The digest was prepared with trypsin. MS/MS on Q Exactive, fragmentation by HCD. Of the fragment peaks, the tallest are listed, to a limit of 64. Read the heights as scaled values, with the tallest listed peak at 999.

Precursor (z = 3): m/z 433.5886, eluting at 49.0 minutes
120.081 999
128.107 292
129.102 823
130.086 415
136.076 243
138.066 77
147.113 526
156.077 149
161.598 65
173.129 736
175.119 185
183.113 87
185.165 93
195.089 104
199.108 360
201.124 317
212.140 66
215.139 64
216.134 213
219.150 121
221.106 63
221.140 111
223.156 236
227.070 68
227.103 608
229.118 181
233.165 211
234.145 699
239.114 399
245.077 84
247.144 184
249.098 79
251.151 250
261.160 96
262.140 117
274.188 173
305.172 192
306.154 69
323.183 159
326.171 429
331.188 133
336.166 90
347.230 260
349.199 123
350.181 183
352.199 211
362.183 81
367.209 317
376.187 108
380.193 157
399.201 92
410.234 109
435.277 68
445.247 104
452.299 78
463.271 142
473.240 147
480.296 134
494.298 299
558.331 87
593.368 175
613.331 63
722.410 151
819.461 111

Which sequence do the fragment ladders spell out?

The precursor appears at m/z 433.5886 with charge 3+; its neutral mass is 1297.744 Da.

y series read C-terminus first; origin at water plus a proton (19.018):
y1 147.113: +128.095 = K
y2 234.145: +87.032 = S
y3 347.230: +113.085 = L/I
y4 494.298: +147.068 = F
y5 593.368: +99.070 = V
y6 722.410: +129.042 = E
y7 819.461: +97.051 = P
From the final y ion to the whole peptide (MH+): 479.29 = an unassigned stretch

b ladder (N-terminus first), start = proton (1.007):
b 367.209: +366.202 = an unassigned stretch
b 480.296: +113.087 = L/I

Partial sequence: <366.202>LPEVFLSK. Mass does not tell L from I, so L stands for either.

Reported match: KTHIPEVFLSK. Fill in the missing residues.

366.202 Da is KTH, whose residues add up to 366.202.
Whole peptide: calculated 1297.739 Da, measured 1297.744.

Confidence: 99%
Peak identities:
m/z 147.113: y1
m/z 234.145: y2
m/z 347.230: y3
m/z 494.298: y4
m/z 593.368: y5
m/z 722.410: y6
m/z 819.461: y7
m/z 410.234: y7++
m/z 367.209: b3
m/z 480.296: b4
m/z 129.102: y1-H2O
m/z 130.086: y1-NH3
m/z 216.134: y2-H2O
m/z 212.140: b2-H2O
m/z 349.199: b3-H2O
m/z 350.181: b3-NH3
m/z 463.271: b4-NH3
m/z 452.299: a4
m/z 326.171: int(PEV)
m/z 352.199: int(THI)
m/z 376.187: int(EVF)
m/z 473.240: int(PEVF)
m/z 120.081: imm. F